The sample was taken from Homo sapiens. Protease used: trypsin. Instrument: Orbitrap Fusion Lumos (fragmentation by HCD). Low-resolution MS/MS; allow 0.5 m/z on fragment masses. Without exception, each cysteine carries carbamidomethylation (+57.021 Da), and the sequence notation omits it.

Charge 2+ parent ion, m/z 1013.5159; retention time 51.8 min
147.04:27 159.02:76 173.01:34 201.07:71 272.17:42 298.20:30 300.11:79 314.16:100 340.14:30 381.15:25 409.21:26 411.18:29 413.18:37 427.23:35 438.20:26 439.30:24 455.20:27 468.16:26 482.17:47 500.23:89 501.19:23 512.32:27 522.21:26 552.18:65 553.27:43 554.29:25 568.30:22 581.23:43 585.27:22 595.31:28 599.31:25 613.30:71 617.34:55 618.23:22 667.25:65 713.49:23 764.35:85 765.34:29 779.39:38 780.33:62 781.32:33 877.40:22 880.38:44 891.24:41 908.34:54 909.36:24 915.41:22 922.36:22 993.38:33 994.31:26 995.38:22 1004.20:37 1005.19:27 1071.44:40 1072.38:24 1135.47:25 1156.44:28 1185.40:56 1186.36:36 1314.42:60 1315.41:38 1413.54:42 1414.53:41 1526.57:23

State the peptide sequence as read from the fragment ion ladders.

At charge 2+, a precursor m/z of 1013.5159 gives a neutral mass of 2025.017 Da.

Here is the y series, read from the C-terminus and starting from water plus a proton (19.018):
y1 147.04: +128.02 = K/Q
y3 381.15: +234.11 = possibly A + Y, or F + S, or H + P, or M(+15.99) + S (order not shown)
y4 438.20: +57.05 = G
y5 552.18: +113.98 = N
y6 667.25: +115.07 = D
y7 780.33: +113.08 = L/I
y8 908.34: +128.01 = K/Q
y9 1071.44: +163.10 = Y
y10 1185.40: +113.96 = N
y11 1314.42: +129.02 = E
y12 1413.54: +99.12 = V
y13 1526.57: +113.03 = L/I
How far from the last y ion to MH+? 499.45 = residues left unassigned

Beginning at a proton (1.007), read the b ions from the N-terminus:
b2 201.07: +200.06 = possibly A + E, or L/I + S, or T + V (order not shown)
b3 314.16: +113.09 = L/I
b4 500.23: +186.07 = W
b5 613.30: +113.07 = L/I

That gives <gap 200.06>LWLVENY(K/Q)LDNG<gap 234.11>(K/Q); these steps do not settle the rest. I and L are not distinguished.

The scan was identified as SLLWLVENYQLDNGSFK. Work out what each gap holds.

The gap of 200.06 is SL, calculated 200.116.
The gap of 234.11 is SF, calculated 234.100.
The peptide's calculated mass is 2025.021 Da.

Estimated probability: 99%
Peak identities: 147.04 y1 | 159.02 W immonium | 173.01 a2 | 201.07 b2 | 314.16 b3 | 381.15 y3 | 438.20 y4 | 455.20 y8++ | 482.17 b4-H2O | 500.23 b4 | 501.19 b4 isotope | 552.18 y5 | 585.27 a5 | 595.31 b5-H2O | 613.30 b5 | 667.25 y6 | 764.35 y13++ | 780.33 y7 | 781.32 y7 isotope | 908.34 y8 | 909.36 y8 isotope | 1004.20 precursor-H2O++ | 1071.44 y9 | 1072.38 y9 isotope | 1185.40 y10 | 1186.36 y10 isotope | 1314.42 y11 | 1315.41 y11 isotope | 1413.54 y12 | 1414.53 y12 isotope | 1526.57 y13